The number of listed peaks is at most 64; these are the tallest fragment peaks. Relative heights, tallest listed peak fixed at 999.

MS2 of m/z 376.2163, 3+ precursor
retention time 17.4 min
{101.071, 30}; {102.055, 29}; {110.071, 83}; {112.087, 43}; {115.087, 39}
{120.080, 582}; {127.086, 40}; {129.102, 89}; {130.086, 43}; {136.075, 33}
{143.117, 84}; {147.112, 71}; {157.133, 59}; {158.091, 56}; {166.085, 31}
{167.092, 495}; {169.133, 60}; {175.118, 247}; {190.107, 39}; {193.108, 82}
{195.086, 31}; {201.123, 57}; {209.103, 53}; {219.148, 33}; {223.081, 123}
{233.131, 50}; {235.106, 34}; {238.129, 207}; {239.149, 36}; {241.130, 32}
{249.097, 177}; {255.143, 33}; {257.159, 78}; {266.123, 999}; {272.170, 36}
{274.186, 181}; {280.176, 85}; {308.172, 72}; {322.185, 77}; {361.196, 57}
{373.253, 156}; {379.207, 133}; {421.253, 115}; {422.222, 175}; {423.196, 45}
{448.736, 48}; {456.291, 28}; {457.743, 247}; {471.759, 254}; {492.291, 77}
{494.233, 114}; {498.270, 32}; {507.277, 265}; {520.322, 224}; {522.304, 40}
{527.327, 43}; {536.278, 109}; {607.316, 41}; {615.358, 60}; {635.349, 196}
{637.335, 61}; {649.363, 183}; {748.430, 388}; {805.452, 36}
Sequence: LAH(+57.02)IDFVRV [90%]
Mods: carbamidomethylation on H3
Chemical formula: C52H83N15O13
Theoretical neutral mass: 1125.6295 Da
Precursor error: -2.1 ppm
Matched intensity: 39%
Bond coverage: 7 of 8
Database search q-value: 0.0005
Observed mass: 1125.627 Da
Peak identities:
* 110.071 = imm H
* 112.087 = imm R-NH3
* 120.080 = imm F
* 157.133 = a2
* 190.107 = b3++
* 257.159 = y2-NH3
* 274.186 = y2
* 361.196 = b3-H2O
* 373.253 = y3
* 379.207 = b3
* 423.196 = int. H(+57.02)ID
* 471.759 = y7++
* 492.291 = b4
* 494.233 = int. AH(+57.02)ID
* 498.270 = y8-H2O++
* 507.277 = y8++
* 520.322 = y4
* 607.316 = b5
* 635.349 = y5
* 748.430 = y6

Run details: Cleaved with trypsin. Acquisition: HCD on Q Exactive HF.